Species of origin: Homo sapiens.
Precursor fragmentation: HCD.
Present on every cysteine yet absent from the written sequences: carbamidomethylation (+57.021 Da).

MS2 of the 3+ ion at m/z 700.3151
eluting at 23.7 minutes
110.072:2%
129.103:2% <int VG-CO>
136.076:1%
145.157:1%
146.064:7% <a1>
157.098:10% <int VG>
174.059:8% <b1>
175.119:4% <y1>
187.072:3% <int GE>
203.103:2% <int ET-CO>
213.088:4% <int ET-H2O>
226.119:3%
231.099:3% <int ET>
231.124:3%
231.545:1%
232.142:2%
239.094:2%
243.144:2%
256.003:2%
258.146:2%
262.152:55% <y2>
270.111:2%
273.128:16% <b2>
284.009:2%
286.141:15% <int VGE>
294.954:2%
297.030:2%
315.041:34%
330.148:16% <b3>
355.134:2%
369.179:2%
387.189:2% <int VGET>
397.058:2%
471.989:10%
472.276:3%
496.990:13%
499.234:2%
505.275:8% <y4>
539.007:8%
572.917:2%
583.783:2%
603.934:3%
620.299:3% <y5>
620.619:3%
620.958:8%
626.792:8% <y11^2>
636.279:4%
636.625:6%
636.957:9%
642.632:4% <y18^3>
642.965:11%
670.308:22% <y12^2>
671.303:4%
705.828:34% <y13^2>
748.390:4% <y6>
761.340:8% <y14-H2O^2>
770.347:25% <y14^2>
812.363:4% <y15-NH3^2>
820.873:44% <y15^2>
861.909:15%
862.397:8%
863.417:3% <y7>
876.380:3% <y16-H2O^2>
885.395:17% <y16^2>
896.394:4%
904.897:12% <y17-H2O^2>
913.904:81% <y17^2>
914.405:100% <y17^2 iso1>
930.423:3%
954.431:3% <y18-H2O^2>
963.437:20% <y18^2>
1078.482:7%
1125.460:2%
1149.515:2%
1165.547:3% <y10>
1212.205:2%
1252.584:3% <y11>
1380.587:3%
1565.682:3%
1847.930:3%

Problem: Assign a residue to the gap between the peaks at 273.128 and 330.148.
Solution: Subtraction gives 57.020, which matches the residue mass of glycine (G) (57.021).

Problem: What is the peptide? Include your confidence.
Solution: (ac)-MVGETEASSSSQDKDKDSR
Match probability: 99%
Other possibilities: none close